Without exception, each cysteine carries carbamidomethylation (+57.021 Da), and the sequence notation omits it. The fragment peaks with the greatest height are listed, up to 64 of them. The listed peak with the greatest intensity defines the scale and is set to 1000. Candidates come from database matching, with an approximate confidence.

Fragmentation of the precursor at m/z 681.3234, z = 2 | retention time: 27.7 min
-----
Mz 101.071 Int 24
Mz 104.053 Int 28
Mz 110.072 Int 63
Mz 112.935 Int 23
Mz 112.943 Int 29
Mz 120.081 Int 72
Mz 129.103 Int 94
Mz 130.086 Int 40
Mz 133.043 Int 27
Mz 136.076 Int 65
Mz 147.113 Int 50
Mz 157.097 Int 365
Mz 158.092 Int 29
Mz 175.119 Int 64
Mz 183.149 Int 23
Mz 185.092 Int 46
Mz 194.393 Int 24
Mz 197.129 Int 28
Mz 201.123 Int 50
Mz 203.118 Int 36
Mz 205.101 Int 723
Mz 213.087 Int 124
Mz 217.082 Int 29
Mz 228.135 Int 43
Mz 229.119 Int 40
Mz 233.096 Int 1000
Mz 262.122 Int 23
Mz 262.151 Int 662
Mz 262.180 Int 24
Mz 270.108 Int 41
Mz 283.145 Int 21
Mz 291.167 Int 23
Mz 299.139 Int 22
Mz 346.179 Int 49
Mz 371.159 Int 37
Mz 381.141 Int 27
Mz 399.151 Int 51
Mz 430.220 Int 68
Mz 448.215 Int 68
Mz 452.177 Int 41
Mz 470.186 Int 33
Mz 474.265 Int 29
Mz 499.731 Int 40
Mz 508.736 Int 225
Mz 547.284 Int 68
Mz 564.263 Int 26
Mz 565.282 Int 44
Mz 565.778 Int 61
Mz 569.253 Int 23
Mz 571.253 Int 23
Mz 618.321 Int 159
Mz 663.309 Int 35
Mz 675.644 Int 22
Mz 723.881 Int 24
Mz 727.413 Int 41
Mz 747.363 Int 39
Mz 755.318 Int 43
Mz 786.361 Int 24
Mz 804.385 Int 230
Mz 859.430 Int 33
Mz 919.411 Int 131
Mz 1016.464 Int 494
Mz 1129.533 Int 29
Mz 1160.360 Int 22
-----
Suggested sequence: TMLPDGEAVADSR
Match confidence: 0.99
Modified residues: none; Elemental formula: C55H92N16O22S; Precursor mass error: +2.2 ppm; Bonds covered: 10 of 12; Residues whose order the peaks leave open: T1-M2, A10-D11
Annotation: y1 = 175.12; y2 = 262.15; y4 = 448.22; y5 = 547.28; y6 = 618.32; y7 = 747.36; y8 = 804.39; y9 = 919.41; y10 = 1016.46; y10^2 = 508.74; y11^2 = 565.28; b2 = 233.10; b3 = 346.18; y1-NH3 = 158.09; y10-H2O^2 = 499.73; a2 = 205.10; int. PD-CO = 185.09; int. PD = 213.09; int. PDG = 270.11; int. PDGE = 399.15; int. PDGEA = 470.19; int. PDGEAV = 569.25; Imm-M = 104.05

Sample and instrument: The sample under study is from Salmo salar. Recorded for this sample: material: blood serum. Proteins were digested with trypsin. Fragmentation was carried out by HCD, with Q Exactive as the instrument.